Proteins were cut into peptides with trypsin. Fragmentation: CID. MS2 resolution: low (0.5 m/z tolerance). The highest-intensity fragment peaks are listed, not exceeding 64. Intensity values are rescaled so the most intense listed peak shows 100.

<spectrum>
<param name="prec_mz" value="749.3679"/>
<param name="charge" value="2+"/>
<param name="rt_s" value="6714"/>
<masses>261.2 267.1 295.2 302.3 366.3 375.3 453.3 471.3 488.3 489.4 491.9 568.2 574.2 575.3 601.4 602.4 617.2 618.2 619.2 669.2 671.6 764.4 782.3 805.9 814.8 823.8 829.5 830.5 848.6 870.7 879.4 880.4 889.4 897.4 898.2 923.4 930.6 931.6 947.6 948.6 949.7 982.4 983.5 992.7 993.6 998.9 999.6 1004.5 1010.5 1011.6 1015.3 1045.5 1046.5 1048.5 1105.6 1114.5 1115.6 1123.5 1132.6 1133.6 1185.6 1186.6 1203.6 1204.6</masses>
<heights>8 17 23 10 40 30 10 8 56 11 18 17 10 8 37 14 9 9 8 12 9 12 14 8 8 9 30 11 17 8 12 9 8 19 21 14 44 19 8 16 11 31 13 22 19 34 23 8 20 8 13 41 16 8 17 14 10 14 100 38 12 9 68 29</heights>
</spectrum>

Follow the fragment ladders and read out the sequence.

The precursor ion (m/z 749.3679, charge 2+) has a neutral mass of 1496.721 Da.

For the y series, read from the C-terminus and start from water plus a proton (19.018):
y2 261.2: +242.2 = maybe E + L/I, or K/Q + N; order not shown
y3 375.3: +114.1 = N
y4 488.3: +113.0 = L/I
y5 601.4: +113.1 = L/I
y7 829.5: +228.1 = maybe D + L/I, or E + V, or M + P, or N + N; order not shown
y8 930.6: +101.1 = T
y9 1045.5: +114.9 = D
y10 1132.6: +87.1 = S
y11 1203.6: +71.0 = A
Gap from the last y ion to MH+: 294.1 = maybe F + F, or F + M(+15.99), or M + Y, or M(+15.99) + M(+15.99); order not shown

b series, reading in from the N-terminus, initial value a proton (1.007):
b2 295.2: +294.2 = maybe F + F, or F + M(+15.99), or M + Y, or M(+15.99) + M(+15.99); order not shown
b3 366.3: +71.1 = A
b4 453.3: +87.0 = S
b5 568.2: +114.9 = D
b6 669.2: +101.0 = T
b7 782.3: +113.1 = L/I
b8 897.4: +115.1 = D
b9 1010.5: +113.1 = L/I
b10 1123.5: +113.0 = L/I
End of the b ladder to MH+ - H2O: 356.2 = residues not identified by this step

Together the steps give (294.2 Da)ASDTLDLLN(242.2 Da), with each open stretch written as its mass. Leu and Ile weigh the same, so both are written L.

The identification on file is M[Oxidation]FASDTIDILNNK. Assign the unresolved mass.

294.2: M[Oxidation]F, 294.104 by calculation
242.2: NK, 242.138 by calculation
Total: 1496.718 Da calculated, 1496.721 Da from the precursor.

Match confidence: 99%
Marked peaks: y2 (261.2), y3 (375.3), y4 (488.3), y5 (601.4), y7 (829.5), y8 (930.6), y9 (1045.5), y10 (1132.6), y11 (1203.6), b2 (295.2), b3 (366.3), b4 (453.3), b5 (568.2), b6 (669.2), b7 (782.3), b8 (897.4), b9 (1010.5), b10 (1123.5), y4-NH3 (471.3), y11-H2O (1185.6), b7-H2O (764.4), b8-H2O (879.4), b10-H2O (1105.6), a2 (267.1), y4 M+1 (489.4), y7 M+1 (830.5), y8 M+1 (931.6), b9 M+1 (1011.6), y9 M+1 (1046.5), y10 M+1 (1133.6), y11 M+1 (1204.6)